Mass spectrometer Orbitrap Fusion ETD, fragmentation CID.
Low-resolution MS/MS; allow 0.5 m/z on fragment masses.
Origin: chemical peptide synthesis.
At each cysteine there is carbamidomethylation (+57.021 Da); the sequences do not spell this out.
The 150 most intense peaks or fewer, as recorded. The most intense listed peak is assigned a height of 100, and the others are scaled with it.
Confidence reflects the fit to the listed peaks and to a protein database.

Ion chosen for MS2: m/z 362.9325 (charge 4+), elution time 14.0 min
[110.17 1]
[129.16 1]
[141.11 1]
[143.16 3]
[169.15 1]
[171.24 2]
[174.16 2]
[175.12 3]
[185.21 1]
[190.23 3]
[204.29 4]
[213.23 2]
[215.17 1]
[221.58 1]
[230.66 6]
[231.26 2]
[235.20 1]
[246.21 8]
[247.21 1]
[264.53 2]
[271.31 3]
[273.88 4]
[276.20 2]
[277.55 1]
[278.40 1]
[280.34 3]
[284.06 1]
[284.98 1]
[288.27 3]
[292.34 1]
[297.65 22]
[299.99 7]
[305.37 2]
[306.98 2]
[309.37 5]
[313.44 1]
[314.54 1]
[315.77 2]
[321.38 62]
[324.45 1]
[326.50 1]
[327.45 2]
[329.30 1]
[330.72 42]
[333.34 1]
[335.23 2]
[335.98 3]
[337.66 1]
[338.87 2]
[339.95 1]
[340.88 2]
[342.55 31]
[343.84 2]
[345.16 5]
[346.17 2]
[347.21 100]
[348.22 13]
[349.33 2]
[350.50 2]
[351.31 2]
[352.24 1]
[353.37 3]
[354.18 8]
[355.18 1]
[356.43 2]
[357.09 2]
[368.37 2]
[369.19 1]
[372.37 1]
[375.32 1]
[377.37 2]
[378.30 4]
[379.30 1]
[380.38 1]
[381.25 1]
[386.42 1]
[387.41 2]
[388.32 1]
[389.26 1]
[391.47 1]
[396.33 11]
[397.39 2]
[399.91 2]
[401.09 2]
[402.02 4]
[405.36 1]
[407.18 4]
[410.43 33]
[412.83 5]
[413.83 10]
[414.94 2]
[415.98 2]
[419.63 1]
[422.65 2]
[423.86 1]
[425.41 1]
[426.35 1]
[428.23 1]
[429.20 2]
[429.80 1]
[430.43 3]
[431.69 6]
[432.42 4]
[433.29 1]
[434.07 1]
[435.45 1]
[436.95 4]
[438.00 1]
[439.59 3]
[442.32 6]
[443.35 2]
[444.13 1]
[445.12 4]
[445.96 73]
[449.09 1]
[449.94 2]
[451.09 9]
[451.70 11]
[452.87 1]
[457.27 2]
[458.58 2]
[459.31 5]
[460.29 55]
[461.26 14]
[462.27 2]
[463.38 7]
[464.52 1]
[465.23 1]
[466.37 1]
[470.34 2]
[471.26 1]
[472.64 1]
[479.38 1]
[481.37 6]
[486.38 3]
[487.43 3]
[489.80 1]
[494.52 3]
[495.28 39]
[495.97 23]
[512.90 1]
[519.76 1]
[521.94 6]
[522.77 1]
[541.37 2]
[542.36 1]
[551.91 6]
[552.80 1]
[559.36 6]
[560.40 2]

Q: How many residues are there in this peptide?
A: The peptide has 13 residues.

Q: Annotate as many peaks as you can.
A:
175.12 y1
246.21 y2
347.21 y3
460.29 y4
559.36 y5
407.18 b4
410.43 b7++
445.96 b8++
297.65 b8+++
495.28 b9++
330.72 b9+++
461.26 y4 isotope
560.40 y5 isotope

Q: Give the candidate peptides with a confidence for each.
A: PDGHM(ox)QHAVLTAR 99%

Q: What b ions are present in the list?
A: b4, b7, b8 and b9.

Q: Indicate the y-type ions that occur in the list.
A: y1, y2, y3, y4 and y5.

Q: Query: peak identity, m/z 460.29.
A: You are looking at y4 at m/z 460.29, which corresponds to the last 4 residues (LTAR), charge 1+.